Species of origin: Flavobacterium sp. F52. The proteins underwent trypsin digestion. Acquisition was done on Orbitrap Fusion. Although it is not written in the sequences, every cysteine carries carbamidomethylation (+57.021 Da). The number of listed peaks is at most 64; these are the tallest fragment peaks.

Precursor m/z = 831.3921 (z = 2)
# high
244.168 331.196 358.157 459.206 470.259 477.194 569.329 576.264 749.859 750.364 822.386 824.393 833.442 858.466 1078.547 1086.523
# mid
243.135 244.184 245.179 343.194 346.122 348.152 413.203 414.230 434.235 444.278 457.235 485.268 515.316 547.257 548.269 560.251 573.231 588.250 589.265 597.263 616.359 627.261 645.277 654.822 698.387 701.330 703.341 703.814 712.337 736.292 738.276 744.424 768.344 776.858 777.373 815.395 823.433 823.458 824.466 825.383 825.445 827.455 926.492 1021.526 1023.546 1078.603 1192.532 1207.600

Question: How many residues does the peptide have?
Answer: 14 residues long.

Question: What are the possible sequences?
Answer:
  YPSEVCTQQVPEPK, firm, 99%

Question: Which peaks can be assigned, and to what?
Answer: y2 at 244.168 | y4 at 470.259 | y5 at 569.329 | y7 at 825.445 | y8 at 926.492 | y9 at 1086.523 | y12++ at 701.330 | y13++ at 749.859 | b3 at 348.152 | b4 at 477.194 | b5 at 576.264 | b6 at 736.292 | b10 at 1192.532 | a5 at 548.269 | parent-H2O++ at 822.386 | PSEV internal at 413.203 | PSEVC internal at 573.231 | y13++ M+1 at 750.364

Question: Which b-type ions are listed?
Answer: b3, b4, b5, b6 and b10.

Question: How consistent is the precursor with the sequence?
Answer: The computed m/z is 831.3956; the error is therefore -4.2 ppm.